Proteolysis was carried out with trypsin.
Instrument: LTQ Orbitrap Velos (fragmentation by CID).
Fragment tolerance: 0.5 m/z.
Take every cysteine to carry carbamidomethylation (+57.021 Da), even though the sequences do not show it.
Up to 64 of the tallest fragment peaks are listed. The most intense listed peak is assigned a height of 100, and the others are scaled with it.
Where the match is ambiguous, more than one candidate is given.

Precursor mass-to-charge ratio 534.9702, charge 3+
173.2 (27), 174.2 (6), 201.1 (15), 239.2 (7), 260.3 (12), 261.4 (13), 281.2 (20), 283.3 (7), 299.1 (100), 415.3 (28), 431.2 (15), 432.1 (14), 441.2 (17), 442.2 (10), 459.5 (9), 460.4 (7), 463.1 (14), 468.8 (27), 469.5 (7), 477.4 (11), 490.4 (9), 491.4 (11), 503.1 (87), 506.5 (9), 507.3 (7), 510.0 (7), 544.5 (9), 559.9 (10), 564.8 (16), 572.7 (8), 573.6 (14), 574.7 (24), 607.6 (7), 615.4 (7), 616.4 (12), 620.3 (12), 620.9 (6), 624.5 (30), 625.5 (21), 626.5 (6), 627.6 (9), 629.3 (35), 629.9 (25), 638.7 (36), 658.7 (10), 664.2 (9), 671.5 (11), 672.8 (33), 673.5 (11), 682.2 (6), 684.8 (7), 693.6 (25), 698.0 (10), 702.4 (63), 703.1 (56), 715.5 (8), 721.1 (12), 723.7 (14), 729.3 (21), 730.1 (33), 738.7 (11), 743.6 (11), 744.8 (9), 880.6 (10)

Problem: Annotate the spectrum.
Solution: 173.2: a2; 201.1: b2; 260.3: y2; 431.2: y7^2+; 441.2: b8^2+ or b4-17; 469.5: y4-18; 490.4: b9^2+; 573.6: y10^2+; 624.5: y5; 672.8: b12^2+; 723.7: y6; 729.3: b13^2+; 743.6: b7; 880.6: b8

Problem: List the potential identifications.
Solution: SIKELGDHVHNLIK (very high, 99%)